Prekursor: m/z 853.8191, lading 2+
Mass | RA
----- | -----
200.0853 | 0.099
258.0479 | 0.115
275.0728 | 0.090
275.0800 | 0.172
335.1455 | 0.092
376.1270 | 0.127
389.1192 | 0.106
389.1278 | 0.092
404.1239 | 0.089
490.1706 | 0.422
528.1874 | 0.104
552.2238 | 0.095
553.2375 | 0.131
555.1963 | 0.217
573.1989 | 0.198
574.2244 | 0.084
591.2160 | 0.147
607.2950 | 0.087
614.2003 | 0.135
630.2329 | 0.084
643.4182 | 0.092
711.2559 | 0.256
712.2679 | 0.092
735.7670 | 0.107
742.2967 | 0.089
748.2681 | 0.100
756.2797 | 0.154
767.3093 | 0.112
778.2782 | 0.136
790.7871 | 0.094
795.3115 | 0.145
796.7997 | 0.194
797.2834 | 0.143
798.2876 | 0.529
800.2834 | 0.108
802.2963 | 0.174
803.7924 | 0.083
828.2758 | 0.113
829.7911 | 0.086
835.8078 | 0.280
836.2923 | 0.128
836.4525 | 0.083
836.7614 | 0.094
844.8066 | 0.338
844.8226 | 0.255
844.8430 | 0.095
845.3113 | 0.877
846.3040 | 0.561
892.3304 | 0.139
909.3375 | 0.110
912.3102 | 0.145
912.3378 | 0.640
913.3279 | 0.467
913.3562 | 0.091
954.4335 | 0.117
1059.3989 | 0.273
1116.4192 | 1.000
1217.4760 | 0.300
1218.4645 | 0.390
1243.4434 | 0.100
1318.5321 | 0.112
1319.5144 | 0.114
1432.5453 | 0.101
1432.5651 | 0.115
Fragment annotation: 335.1455 (y(2) +C(cam)R), 711.2559 (y(5) +C(cam)SE), 798.2876 (y(6) +S), 912.3378 (y(7) +N), 1059.3989 (y(8) +F), 1116.4192 (y(9) +G), 1217.4760 (y(10) +T), 1318.5321 (y(11) +T), 1432.5651 (y(12) +N), 796.7997 (y(13) 2+ +C(cam)), 275.0800 (b(2) +NC(cam)), 389.1278 (b(3) +N), 490.1706 (b(4) +T), 591.2160 (b(5) +T), 795.3115 (b(7) +GF), 909.3375 (b(8) +N), 1243.4434 (b(11) +SC(cam)S), 573.1989 (b(5)-H2O), 630.2329 (b(6)-H2O), 778.2782 (b(7)-NH3), 892.3304 (b(8)-NH3), 767.3093 (a(7)), 844.8066 (precursor-H2O 2+), 845.3113 (precursor-NH3 2+), 376.1270 (internal C(cam)NT)
Sequence: NC(cam)NTTGFNSC(cam)SEC(cam)R, probability 99%
Formula: C63H99N23O27S3; Theoretical neutral mass: 1705.6243 Da; Share of listed intensity explained: 54%; Cleavages seen: 11 of 13; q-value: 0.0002; Protein match: CR-type domain-containing protein (NEF87_000991, A0ABY6HMQ9); Position in protein: 205-218; Species: Candidatus Lokiarchaeum

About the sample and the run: The biological material was derived from Candidatus Lokiarchaeum ossiferum. Conditions of this sample: material: formaldehyde-crosslinked cell lysate; treatment: anti-Lokiactin antibody pull-down; extract: immunoprecipitation, on-bead digest. Enzyme used for proteolysis: trypsin. The data come from timsTOF HT.